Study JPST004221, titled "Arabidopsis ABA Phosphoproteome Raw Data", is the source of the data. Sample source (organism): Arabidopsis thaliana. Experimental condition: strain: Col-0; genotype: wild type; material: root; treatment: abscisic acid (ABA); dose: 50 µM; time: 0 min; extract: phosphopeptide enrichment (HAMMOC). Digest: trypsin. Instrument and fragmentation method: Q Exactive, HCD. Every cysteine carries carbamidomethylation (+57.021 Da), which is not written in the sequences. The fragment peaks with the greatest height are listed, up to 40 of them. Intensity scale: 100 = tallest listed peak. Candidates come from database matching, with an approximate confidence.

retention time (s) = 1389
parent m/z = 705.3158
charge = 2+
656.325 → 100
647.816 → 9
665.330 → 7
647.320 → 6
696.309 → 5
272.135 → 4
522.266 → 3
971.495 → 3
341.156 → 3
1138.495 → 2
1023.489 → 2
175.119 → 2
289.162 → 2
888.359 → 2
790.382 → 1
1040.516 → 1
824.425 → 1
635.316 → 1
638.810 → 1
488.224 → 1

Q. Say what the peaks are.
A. 656.325: prec-H3PO4++, 696.309: prec-H2O++, 272.135: b2+, 522.266: y4+, 971.495: y8+, 341.156: b3-H3PO4+, 1138.495: y9+, 175.119: y1+, 888.359: b7+, 790.382: b7-H3PO4+, 1040.516: y9-H3PO4+, 824.425: y7+, 488.224: b4-H3PO4+

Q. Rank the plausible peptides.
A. RDS[Phospho]FSSKPYSR
Conf.: 99%

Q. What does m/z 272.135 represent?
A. The peak at m/z 272.135 comes from b2+, that is, the first 2 residues (RD), charge 1+.

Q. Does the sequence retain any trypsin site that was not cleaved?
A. Cleavage did not occur after R1; the total is 1.

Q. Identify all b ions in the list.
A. b2 and b7.